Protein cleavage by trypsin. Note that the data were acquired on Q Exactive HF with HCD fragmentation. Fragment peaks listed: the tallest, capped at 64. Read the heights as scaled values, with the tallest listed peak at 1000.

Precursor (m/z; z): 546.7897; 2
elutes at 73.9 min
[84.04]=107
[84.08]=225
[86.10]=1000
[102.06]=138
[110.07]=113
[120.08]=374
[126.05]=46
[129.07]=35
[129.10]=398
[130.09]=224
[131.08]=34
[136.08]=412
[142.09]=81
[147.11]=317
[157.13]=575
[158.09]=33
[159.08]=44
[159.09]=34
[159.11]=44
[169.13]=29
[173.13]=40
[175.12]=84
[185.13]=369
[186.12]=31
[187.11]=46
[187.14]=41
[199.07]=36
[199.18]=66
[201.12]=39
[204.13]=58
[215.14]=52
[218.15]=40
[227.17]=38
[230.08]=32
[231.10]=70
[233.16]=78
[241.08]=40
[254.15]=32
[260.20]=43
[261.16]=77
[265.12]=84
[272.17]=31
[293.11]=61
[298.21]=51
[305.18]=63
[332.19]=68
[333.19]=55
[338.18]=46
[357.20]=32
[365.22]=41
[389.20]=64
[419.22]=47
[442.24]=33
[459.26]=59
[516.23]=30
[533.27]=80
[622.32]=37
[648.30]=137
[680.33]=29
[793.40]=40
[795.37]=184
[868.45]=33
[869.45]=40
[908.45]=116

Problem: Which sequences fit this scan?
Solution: ALLFDNNTGK, probability 0.99

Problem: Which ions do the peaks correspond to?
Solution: 147.11 y1, 204.13 y2, 305.18 y3, 419.22 y4, 533.27 y5, 648.30 y6, 795.37 y7, 908.45 y8, 185.13 b2, 298.21 b3, 129.10 y1-H2O, 130.09 y1-NH3, 186.12 y2-H2O, 187.11 y2-NH3, 516.23 y5-NH3, 157.13 a2, 131.08 internal TG-CO, 159.08 internal TG, 199.18 internal LL-CO, 227.17 internal LL, 230.08 internal DN, 84.08 imm K-NH3, 86.10 imm L/I, 120.08 imm F

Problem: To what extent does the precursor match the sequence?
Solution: Theory gives m/z 546.7878; the error is then +3.4 ppm.

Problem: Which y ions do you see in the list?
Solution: y1, y2, y3, y4, y5, y6, y7 and y8.

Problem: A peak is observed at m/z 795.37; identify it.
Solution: m/z 795.37 is labelled y7, which refers to the last 7 residues (FDNNTGK), charge 1+.

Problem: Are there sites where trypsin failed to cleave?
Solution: There are none.